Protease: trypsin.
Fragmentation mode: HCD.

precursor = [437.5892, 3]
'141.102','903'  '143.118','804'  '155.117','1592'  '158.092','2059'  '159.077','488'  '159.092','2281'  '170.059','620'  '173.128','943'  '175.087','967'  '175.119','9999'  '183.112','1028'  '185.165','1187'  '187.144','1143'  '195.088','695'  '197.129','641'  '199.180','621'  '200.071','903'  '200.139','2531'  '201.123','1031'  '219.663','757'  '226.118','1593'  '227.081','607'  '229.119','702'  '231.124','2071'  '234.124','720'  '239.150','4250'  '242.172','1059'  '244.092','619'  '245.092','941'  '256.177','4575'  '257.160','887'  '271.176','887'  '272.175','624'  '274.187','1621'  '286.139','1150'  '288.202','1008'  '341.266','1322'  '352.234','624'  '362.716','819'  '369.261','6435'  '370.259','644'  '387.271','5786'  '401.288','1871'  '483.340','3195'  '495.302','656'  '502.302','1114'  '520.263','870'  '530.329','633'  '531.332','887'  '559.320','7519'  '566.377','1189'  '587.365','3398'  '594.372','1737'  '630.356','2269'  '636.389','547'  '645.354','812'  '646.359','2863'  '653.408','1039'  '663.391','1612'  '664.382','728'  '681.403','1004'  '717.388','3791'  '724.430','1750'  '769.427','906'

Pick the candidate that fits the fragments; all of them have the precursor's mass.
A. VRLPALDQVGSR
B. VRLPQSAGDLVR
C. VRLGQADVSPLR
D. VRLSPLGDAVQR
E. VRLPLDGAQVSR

VRLPQSAGDLVR (B).

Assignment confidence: secure, 99%
Fragment matches: y1-NH3+ 158.092; int. SA 159.077; y1+ 175.119; int. DL-CO 201.123; int. PQ 226.118; int. DL 229.119; b2-NH3+ 239.150; int. AGD 244.092; b2+ 256.177; y2-NH3+ 257.160; y2+ 274.187; int. GDL 286.139; a3+ 341.266; b3-NH3+ 352.234; b3+ 369.261; y3+ 387.271; int. RLPQ 495.302; y4+ 502.302; y5+ 559.320; a5+ 566.377; b5+ 594.372; y6+ 630.356; a6+ 653.408; b6-H2O+ 663.391; b6-NH3+ 664.382; b6+ 681.403; y7+ 717.388